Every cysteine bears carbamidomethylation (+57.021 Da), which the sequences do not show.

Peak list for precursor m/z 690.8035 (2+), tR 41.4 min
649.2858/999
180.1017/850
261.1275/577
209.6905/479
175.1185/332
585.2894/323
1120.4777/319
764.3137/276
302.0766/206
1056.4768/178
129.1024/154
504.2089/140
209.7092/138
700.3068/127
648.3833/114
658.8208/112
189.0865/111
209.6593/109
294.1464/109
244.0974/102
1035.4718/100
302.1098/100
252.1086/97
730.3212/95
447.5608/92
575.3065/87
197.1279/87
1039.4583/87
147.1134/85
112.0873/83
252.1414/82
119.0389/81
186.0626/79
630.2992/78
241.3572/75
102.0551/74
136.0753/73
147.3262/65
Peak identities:
y1: 147.11
y2: 294.15
y5: 649.29
y6: 764.31
y9: 1120.48
b2: 261.13
b4: 504.21
y1-H2O: 129.10
y5-CH4SO: 585.29
y9-CH4SO: 1056.48
b2-CH4SO: 197.13
E immonium: 102.06
Proposed peptide: LM(+15.99)ENIDPEEM(+15.99)K [99%]
Calculated monoisotopic mass: 1379.5949 Da
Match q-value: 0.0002
Order taken from the database: L1-M2, E3-N4, P7-E9

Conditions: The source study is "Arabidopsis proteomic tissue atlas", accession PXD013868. The sample under study is from Arabidopsis thaliana. Conditions of this sample: strain: Columbia-0; genotype: wild type. Enzyme used for proteolysis: trypsin. For these measurements the instrument was Q Exactive HF and fragmentation was done by HCD.